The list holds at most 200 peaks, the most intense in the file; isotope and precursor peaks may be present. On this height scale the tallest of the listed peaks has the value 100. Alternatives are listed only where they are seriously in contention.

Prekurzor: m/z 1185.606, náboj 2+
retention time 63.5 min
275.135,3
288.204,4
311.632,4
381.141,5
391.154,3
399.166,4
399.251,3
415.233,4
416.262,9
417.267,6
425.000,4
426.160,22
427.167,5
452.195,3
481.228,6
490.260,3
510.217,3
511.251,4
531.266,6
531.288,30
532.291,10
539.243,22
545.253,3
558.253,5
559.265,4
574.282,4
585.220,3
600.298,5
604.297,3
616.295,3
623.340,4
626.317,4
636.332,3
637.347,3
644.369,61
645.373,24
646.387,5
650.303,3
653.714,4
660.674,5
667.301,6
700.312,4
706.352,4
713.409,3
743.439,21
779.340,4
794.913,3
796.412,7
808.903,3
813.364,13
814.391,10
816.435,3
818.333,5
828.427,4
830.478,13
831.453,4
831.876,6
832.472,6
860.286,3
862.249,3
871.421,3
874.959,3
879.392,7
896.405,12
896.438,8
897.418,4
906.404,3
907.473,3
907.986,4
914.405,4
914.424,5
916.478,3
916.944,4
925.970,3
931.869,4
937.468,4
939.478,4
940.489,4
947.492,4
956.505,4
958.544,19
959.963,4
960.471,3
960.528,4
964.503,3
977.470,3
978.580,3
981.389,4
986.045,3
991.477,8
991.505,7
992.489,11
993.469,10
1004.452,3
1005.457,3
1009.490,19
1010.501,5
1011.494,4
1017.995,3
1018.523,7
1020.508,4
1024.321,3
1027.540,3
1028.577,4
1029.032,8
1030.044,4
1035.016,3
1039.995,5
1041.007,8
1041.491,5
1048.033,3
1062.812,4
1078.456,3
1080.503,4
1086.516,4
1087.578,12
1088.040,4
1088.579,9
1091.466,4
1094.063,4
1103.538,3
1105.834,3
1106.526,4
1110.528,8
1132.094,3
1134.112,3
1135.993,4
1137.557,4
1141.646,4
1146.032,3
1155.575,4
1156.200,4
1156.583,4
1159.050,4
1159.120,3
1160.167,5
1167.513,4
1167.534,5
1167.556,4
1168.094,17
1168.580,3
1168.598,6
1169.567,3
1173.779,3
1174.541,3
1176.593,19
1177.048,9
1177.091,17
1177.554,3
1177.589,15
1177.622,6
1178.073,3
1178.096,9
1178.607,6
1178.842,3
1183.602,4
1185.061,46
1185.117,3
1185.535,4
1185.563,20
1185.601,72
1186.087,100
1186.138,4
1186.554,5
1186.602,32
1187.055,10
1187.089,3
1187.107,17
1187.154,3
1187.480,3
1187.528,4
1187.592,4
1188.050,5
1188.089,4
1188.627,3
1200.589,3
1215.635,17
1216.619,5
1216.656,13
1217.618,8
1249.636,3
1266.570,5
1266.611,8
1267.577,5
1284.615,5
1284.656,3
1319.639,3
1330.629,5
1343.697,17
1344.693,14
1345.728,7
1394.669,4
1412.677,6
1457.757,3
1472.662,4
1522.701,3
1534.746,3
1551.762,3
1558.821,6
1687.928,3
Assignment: (+57.02)-EQELQQTLQQEQSVLDQLR
Est. probability: 40%
Other possibilities: E(+57.02)QELQQTLQQEQSVLDQLR (15%); EQE(+57.02)LQQTLQQEQSVLDQLR (10%)
Positional isomers that this scan does not fully resolve.
Measured neutral mass: 2369.197 Da
Interpreted peaks (top candidate): y2 288.204, y3 416.262, y3 isotope 417.267, b3-H2O 426.160, b3-H2O isotope 427.167, y4 531.288, y4 isotope 532.291, b4-H2O 539.243, y5 644.369, y5 isotope 645.373, b5-H2O 667.301, y6 743.439, b6 813.364, y7 830.478, b7-H2O 896.405, y15++ 907.473, b7 914.424, y8 958.544, b8-H2O 1009.490, b8-H2O isotope 1010.501, y9 1087.578, y9 isotope 1088.579, b9-H2O 1137.557, b9 1155.575, b9 isotope 1156.583, precursor-H2O++ 1176.593, precursor-H2O++ isotope 1177.091, precursor-H2O++ 2nd isotope 1177.589, precursor-H2O++ 3rd isotope 1178.096, precursor++ 1185.601, y10 1215.635, b10-NH3 1266.611, y11 1343.697, y11 isotope 1344.693, b11-H2O 1394.669, b11 1412.677, b12-H2O 1522.701

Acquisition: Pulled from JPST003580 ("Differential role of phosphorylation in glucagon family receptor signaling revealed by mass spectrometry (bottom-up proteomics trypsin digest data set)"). Sampled organism(s): Homo sapiens. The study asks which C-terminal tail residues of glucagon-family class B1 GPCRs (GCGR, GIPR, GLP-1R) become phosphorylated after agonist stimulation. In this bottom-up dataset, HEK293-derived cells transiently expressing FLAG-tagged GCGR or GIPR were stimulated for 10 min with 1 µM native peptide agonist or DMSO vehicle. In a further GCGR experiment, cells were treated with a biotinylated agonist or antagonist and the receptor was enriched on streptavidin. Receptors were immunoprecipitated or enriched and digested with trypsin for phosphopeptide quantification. Sample conditions: strain: FreeStyle 293-F; material: cells; treatment: biotinylated GCGR antagonist; dose: 1 µM; time: 10 min. Proteins were cut into peptides with trypsin.